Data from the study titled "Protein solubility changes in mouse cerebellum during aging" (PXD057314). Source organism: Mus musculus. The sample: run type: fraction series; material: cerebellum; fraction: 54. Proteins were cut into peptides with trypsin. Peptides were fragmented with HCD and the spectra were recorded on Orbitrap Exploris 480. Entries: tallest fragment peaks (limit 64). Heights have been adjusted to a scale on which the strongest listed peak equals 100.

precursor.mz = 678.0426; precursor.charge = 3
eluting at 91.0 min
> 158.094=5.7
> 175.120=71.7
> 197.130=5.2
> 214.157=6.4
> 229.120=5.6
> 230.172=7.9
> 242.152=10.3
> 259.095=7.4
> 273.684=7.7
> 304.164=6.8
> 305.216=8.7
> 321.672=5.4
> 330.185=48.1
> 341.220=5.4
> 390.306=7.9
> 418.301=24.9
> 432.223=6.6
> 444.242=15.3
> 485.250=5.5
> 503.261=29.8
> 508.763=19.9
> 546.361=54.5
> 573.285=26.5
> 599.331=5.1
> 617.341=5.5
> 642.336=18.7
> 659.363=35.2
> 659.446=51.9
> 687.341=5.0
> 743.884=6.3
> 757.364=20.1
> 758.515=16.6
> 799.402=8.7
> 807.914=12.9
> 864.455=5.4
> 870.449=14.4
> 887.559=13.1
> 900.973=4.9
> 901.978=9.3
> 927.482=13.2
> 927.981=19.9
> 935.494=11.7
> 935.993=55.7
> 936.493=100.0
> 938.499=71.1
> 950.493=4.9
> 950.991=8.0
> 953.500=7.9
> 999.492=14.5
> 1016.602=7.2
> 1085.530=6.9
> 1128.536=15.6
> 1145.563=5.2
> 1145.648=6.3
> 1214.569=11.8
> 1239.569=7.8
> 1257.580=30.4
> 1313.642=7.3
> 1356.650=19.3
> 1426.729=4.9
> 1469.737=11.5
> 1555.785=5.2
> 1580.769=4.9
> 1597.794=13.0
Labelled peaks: y_1+ (175.12), y_2+ (304.16), y_3+ (432.22), y_4+ (503.26), y_5+ (659.36), y_5++ (330.19), y_7++ (444.24), y_8++ (508.76), y_9+ (1145.56), y_9++ (573.29), y_11++ (687.34), y_12++ (743.88), y_13++ (807.91), b_1+ (418.30), b_2+ (546.36), b_3+ (659.45), b_4+ (758.52), b_5+ (887.56), b_6+ (1016.60), b_7+ (1145.65), y_1-NH3+ (158.09), y_4-H2O+ (485.25), y_5-NH3+ (642.34), y_5-NH3++ (321.67), y_6-NH3+ (757.36), y_7-NH3+ (870.45), y_8-NH3+ (999.49), y_9-NH3+ (1128.54), y_10-NH3+ (1257.58), y_11-NH3+ (1356.65), y_12-NH3+ (1469.74), y_13-NH3+ (1597.79), y_13-NH3++ (799.40), a_1+ (390.31), internal-QL-CO (214.16), internal-VE (229.12), internal-QL (242.15), internal-EE (259.10), internal-QLV (341.22), tag ion (305.22)
Suggested sequence: [TMTpro]-IQLVEEELDRAQER
Reliability: 99%
Modifications: a TMTpro tag on the N-terminus | Calculated mass: 2031.0921 Da | Mass error: +6.8 ppm | Intensity explained: 64% | Backbone bonds with an ion: 12 of 13 | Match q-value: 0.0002 | Stretches of unproven order: L8-D9